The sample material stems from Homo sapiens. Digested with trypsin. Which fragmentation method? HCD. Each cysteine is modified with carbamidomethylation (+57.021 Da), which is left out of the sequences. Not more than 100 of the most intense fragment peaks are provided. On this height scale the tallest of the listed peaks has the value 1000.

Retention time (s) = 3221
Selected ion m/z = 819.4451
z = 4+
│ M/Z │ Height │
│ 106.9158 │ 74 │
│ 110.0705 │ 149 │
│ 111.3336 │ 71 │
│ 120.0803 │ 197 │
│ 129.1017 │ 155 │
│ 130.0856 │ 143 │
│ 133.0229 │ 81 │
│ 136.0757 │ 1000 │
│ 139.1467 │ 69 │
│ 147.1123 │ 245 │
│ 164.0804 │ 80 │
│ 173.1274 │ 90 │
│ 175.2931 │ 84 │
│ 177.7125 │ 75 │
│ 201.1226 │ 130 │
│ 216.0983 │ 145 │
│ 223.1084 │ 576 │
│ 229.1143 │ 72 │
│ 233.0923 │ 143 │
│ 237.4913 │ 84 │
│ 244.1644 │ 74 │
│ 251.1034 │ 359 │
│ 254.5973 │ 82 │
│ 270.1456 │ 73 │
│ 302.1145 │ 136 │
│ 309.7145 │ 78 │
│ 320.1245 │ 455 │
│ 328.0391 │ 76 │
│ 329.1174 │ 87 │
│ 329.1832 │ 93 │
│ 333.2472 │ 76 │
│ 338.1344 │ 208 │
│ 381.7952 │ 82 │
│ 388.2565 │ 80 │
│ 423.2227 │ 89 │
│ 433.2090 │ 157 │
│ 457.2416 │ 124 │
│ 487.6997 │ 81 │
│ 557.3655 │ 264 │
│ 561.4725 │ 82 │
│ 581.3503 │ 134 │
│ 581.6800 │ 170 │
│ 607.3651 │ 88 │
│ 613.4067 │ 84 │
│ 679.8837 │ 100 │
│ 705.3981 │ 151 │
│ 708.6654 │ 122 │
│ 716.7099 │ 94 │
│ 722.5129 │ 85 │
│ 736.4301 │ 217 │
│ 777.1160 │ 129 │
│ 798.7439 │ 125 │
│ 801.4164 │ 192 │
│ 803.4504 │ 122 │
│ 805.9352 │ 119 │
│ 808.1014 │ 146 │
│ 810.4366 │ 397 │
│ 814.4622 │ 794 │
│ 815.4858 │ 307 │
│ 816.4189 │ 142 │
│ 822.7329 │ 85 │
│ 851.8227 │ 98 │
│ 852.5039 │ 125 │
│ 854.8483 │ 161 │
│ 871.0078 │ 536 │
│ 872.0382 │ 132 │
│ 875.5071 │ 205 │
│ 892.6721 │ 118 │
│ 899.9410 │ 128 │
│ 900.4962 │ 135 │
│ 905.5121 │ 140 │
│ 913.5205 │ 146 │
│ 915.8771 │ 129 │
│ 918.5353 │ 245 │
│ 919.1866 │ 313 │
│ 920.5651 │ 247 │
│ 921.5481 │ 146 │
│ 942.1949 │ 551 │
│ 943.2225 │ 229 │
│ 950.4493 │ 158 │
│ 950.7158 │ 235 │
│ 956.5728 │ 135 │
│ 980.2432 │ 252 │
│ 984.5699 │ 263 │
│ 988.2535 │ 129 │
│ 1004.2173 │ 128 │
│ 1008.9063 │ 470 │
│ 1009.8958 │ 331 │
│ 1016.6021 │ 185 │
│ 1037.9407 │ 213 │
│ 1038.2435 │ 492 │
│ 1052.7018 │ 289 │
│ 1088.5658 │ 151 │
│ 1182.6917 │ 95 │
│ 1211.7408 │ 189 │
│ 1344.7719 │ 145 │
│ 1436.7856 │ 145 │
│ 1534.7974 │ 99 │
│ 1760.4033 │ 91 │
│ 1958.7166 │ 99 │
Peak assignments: y_1 +K = 147.1123, y_3 +LQ = 388.2565, y_5 +PK = 613.4067, y_12^2 = 679.8837, y_13^2 +L = 736.4301, y_15^2 +GV = 814.4622, y_16^2 +I = 871.0078, y_25^3 = 851.8227, y_26^3 +A = 875.5071, y_28^3 +AE = 942.1949, y_30^3 +SL = 1008.9063, b_2 +YS = 251.1034, b_3 +S = 338.1344, b_16 = 1534.7974, y_1-18 = 129.1017, y_1-17 = 130.0856, y_15-17^2 = 805.9352, b_2-18 = 233.0923, b_3-18 = 320.1245, b_4-18 = 433.2090, a_2 = 223.1084, precursor-64^4 = 803.4504, immonium Y = 136.0757
Match: YSSLAEAASKADGLAVIGVLM(ox)KVGEANPKLQK, probability 0.90
Theoretical neutral mass: 3273.7643 Da; Precursor error: -4.0 ppm; Intensity explained: 38%; Bond coverage: 12 of 31; Taxon: Homo sapiens; Residues the ladder does not order: Y1-S2, A5-E6, A8-V16, G18-V19, M21-N27, P28-K29, L30-Q31